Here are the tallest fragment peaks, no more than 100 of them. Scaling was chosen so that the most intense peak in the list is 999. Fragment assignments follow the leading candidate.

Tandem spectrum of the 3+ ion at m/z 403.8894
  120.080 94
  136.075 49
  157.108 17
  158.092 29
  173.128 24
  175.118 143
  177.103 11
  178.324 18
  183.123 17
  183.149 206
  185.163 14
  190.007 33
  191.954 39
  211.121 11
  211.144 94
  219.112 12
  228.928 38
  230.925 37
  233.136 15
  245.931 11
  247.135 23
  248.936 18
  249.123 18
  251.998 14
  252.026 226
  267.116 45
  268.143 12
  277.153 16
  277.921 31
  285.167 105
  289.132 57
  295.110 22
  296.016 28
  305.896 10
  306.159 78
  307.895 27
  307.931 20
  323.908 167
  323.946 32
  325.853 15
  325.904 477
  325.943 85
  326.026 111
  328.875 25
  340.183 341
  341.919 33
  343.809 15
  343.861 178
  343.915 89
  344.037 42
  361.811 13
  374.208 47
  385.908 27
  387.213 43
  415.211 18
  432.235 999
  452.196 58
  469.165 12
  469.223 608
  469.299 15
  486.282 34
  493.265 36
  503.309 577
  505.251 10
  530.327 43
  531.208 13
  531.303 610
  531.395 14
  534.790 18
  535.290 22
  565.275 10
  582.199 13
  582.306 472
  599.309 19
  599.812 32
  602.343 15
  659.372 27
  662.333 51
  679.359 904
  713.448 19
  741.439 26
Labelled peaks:
immonium F 120.080
immonium Y 136.075
y1-18 157.108
y1-17 158.092
y1 175.118
internal PL-28 183.149
b2-17 211.121
internal PL 211.144
internal YM-28 267.116
b3-17 268.143
internal LY 277.153
b3 285.167
y2-17 289.132
internal YM 295.110
y2 306.159
y5^2 340.183
internal PLY 374.208
b4-17 415.211
b4 432.235
y3-17 452.196
y3 469.223
a5 503.309
internal PLYM 505.251
b5 531.303
y4-17 565.275
y4 582.306
y5-17 662.333
y5 679.359
a7 713.448
b7 741.439
Candidate sequences:
- RAGFVPLYMR [0.99]
PTMs: none
Mass error: -2.0 ppm
Backbone bonds with an ion: 7 of 9
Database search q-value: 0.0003
Measured neutral mass: 1208.646 Da
Order not fixed by the main ion series: R1-G3

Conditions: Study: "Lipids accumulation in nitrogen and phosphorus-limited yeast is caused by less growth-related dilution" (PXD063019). Species listed for the study: Yarrowia lipolytica and Rhodotorula toruloides. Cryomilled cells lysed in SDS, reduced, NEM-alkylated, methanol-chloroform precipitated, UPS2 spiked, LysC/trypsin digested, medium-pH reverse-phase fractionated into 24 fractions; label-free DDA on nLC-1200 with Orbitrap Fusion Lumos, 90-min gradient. Recorded for this sample: strain: IFO0880; material: cells; method: label-free data-dependent acquisition, Orbitrap Fusion Lumos. The peptides come from proteins digested with trypsin. Fragmentation used: HCD.